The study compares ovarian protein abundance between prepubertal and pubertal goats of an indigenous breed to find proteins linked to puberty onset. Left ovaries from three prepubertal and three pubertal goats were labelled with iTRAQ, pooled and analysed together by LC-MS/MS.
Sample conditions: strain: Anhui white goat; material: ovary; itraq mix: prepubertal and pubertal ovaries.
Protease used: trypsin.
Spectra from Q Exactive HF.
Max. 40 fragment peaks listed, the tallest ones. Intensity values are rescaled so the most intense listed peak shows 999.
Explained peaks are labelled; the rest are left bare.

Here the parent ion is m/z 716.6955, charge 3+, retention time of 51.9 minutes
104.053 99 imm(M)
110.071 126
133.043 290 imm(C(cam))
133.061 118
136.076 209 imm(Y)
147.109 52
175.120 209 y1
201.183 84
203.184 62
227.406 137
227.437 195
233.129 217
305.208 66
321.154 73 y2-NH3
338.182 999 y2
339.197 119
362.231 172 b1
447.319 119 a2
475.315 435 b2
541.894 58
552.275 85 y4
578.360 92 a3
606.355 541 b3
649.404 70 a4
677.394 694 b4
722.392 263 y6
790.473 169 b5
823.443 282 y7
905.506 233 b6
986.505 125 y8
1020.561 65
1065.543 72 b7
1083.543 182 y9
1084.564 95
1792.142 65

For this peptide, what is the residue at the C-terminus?
R, that is, arginine.

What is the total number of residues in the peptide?
It contains 16 residues.

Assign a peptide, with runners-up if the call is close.
  (itraq8)-GLMAIDC(cam)PYTGIVDYR	almost certain

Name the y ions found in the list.
y1, y2, y4, y6, y7, y8 and y9.

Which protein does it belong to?
L-2-hydroxyglutarate dehydrogenase, mitochondrial (A0A8C2P1I3), residues 225 to 240 (not unique: other genes encoding it, 2).

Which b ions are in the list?
b1, b2, b3, b4, b5, b6 and b7.